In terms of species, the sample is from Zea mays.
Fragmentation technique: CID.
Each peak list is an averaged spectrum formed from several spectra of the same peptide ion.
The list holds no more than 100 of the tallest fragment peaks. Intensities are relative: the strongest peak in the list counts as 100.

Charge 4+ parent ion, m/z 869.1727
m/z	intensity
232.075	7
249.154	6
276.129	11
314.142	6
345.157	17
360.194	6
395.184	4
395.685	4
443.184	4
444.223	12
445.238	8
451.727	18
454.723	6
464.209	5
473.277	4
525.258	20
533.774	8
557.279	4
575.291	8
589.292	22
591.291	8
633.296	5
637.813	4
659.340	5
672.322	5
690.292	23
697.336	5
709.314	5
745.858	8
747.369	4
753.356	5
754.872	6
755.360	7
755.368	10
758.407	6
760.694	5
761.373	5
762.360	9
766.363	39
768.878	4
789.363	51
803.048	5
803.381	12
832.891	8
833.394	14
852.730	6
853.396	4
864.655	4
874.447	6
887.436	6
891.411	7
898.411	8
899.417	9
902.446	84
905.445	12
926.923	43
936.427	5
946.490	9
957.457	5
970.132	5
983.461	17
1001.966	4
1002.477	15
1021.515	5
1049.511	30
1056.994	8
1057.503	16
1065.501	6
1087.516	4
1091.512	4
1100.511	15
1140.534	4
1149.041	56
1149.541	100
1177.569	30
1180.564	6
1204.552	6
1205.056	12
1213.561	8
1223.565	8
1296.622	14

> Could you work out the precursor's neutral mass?
Taking the proton mass 1.00728 off the m/z and then multiplying by 4 gives 3472.662 Da.

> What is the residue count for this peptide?
Length: 30 residues.

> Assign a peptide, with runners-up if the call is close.
FRC[Carbamidomethyl]PEVLFQPSFIGMEAAGIHETTYNSIMK
Confidence: 0.99

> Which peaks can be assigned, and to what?
1149.541 y21²⁺ iso1
902.446 b7
1149.041 y21²⁺
789.363 b6
926.923 y17²⁺
766.363 y21³⁺
1049.511 b8
1177.569 b9
690.292 b5
589.292 b9²⁺
525.258 b8²⁺
451.727 b7²⁺
983.461 y18²⁺
1057.503 y28³⁺
1100.511 y20²⁺
833.394 y15²⁺ iso1
1205.056 y22-NH3²⁺ iso1
905.445 b15²⁺
276.129 int FQ
755.368 y6
745.858 b12-H2O²⁺
445.238 int PSFI
1223.565 y10
832.891 y15²⁺
898.411 y16²⁺
1056.994 y19²⁺
874.447 a7
1204.552 y22-NH3²⁺
754.872 b12²⁺
957.457 y8
464.209 b3
1021.515 a8
633.296 int PSFIGM
672.322 b11-H2O²⁺
697.336 y12²⁺
761.373 a6
753.356 y27⁴⁺
1091.512 y20-H2O²⁺
395.184 b6²⁺
637.813 b10²⁺
1140.534 y21-NH3²⁺
864.655 precursor-H2O⁴⁺